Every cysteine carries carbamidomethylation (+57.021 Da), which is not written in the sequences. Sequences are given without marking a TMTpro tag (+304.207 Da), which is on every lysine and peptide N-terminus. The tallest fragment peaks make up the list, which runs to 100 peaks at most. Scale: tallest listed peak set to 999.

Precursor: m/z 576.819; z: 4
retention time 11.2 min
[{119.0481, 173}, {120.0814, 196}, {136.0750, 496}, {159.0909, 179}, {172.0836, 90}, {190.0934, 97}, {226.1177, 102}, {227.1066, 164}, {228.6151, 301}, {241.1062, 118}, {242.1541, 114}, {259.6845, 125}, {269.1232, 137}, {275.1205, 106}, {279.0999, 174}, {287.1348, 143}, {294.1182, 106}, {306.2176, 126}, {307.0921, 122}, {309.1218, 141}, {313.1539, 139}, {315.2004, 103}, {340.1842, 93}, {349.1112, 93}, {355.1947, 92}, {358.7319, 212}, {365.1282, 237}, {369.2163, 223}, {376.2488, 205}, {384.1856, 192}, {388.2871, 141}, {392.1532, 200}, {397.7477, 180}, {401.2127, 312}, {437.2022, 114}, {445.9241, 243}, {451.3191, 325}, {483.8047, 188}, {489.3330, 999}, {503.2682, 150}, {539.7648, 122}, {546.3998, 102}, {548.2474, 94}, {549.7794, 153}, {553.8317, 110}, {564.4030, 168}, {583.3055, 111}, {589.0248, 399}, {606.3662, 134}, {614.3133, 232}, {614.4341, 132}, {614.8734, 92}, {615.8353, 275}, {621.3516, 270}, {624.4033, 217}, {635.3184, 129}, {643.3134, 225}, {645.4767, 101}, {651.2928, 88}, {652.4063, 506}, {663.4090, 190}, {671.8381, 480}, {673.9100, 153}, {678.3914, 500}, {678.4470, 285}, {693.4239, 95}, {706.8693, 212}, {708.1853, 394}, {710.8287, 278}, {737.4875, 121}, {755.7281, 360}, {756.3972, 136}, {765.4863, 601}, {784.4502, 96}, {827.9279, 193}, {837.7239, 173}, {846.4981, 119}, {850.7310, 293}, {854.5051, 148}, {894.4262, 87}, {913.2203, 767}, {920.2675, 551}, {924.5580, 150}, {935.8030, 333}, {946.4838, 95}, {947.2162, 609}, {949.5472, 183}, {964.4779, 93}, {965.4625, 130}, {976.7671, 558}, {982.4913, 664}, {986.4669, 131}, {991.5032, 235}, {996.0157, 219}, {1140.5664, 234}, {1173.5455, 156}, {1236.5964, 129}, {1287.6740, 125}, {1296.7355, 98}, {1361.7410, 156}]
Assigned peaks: y3 401.2127, y5 643.3134, y6 756.3972, y8 982.4913, y10 1140.5664, b1 376.2488, b2 489.3330, b4 765.4863, y2-NH3 287.1348, y3-NH3 384.1856, y5-H2O²⁺ 313.1539, y8-H2O 964.4779, y8-NH3 965.4625, y11-H2O 1236.5964, a3 624.4033, a4 737.4875, internal PEL 340.1842, immonium Y 136.0750
What it could be:
1. ALYLIATNGTPELQNPER (99%)
Modifications: only the fixed ones
Calculated monoisotopic mass: 2303.2446 Da
Matched intensity: 23%
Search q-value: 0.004
Source protein: Serine/threonine-protein kinase PAK 3 (PAK3, O75914)
Species: Homo sapiens

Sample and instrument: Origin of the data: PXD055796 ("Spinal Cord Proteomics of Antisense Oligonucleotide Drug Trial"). The biological material was derived from Homo sapiens. Experimental condition: run type: fraction series; material: spinal cord tissue; extract: high-pH reversed-phase peptide fraction; fraction: 05. enzyme=trypsin. Precursors were fragmented using HCD; instrument: Orbitrap Astral.